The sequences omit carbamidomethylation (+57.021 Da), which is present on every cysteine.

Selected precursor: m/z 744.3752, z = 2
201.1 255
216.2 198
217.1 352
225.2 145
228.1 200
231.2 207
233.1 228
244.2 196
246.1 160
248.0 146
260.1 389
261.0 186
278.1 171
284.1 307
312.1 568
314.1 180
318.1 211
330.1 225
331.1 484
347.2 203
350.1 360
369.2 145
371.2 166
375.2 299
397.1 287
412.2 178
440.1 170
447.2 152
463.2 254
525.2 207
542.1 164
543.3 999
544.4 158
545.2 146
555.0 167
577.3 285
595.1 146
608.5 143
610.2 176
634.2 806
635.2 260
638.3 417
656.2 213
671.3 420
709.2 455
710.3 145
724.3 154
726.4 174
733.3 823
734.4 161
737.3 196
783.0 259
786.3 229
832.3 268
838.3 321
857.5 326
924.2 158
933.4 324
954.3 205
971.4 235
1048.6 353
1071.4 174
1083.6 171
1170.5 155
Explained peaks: b2 = 225.2, y2 = 260.1, a3 = 284.1, b3 = 312.1, y3-H2O = 371.2, a4 = 412.2, b4 = 440.1, b5 = 555.0, y5 = 577.3, y6 = 634.2, y6 iso1 = 635.2, b6-H2O = 638.3, b6 = 656.2, y7 = 733.3, y7 iso1 = 734.4, b7-H2O = 737.3, y8 = 832.3, y9 = 933.4, y10 = 1048.6, a11 = 1071.4
Proposed sequence: (-17.03)-QLSQDTVVGGMEIK
Estimated confidence: confident, 99%
Molecular formula: C63H106N16O23S | Calculated monoisotopic mass: 1486.7337 Da | Explained intensity: 37% | Bonds covered: 9 of 13 | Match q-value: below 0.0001 | Organism: Bacillus subtilis | Observed mass: 1486.736 Da | Residues whose order the peaks leave open: Q1-L2, G10-E12, I13-K14

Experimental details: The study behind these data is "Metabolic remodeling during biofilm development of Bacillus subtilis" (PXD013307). The sample was obtained from Bacillus subtilis subsp. subtilis NCIB 3610 = ATCC 6051 = DSM 10. Experimental condition: strain: NCIB 3610; material: pellicle biofilm cells; time: 32 h. The digesting enzyme was trypsin. Precursors were fragmented using HCD. Low-resolution MS/MS; allow 0.5 m/z on fragment masses.